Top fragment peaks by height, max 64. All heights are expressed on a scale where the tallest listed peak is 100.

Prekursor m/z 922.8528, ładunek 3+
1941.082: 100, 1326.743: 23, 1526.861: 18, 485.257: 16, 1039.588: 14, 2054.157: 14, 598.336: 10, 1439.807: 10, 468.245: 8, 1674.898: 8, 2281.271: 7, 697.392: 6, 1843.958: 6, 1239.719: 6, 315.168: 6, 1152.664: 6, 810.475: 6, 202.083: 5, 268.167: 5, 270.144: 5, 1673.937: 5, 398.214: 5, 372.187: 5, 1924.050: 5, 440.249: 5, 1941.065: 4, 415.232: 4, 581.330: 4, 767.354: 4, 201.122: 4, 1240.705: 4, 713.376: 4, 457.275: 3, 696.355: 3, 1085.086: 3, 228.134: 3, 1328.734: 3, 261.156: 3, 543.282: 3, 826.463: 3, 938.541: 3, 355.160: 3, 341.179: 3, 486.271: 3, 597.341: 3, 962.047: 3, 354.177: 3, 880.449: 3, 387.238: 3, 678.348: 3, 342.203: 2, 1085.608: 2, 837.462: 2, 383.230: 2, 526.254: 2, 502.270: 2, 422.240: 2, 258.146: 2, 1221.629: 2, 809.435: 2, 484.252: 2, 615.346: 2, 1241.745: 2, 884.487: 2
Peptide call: GISNLLDIPGLFSLSSITQLVLSHNK
Reliability: secure
Modifications: none
Molecular formula: C125H208N32O38
Error: +1.4 ppm
Explained intensity: 76%
Bond coverage: 18 of 25
Species: Danio rerio
Neutral mass: 2765.537 Da
Residues whose order the peaks leave open: G1-S3, P9-L11, L22-S23, N25-K26
Matched peaks: 1941.082: y18, 1326.743: y12, 1526.861: y14, 1039.588: y9, 2054.157: y19, 598.336: y5, 1439.807: y13, 468.245: b5-NH3, 697.392: y6, 1239.719: y11, 315.168: internal ISN, 1152.664: y10, 810.475: y7, 202.083: internal SN, 268.167: internal IPG, 1673.937: y15, 398.214: y3, 372.187: b4, 1924.050: y18-NH3, 415.232: internal PGLF, 581.330: b6-NH3, 201.122: internal IS, 1240.705: b12, 713.376: b7, 696.355: b7-NH3, 1085.086: y20^2+, 228.134: internal NL, 261.156: y2, 826.463: b8, 938.541: y8, 355.160: b4-NH3, 962.047: y18-H2O^2+, 354.177: b4-H2O, 342.203: internal LLD, 837.462: y15^2+, 258.146: b3, 809.435: b8-NH3, 615.346: internal PGLFSL

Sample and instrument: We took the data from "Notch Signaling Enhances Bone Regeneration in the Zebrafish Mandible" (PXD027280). Sample from Danio rerio. Sample details: material: regenerating mandible tissue. Digestion was done with trypsin. The instrument used was Q Exactive HF. Fragment peaks have been charge-reduced to 1+ wherever their charge could be determined.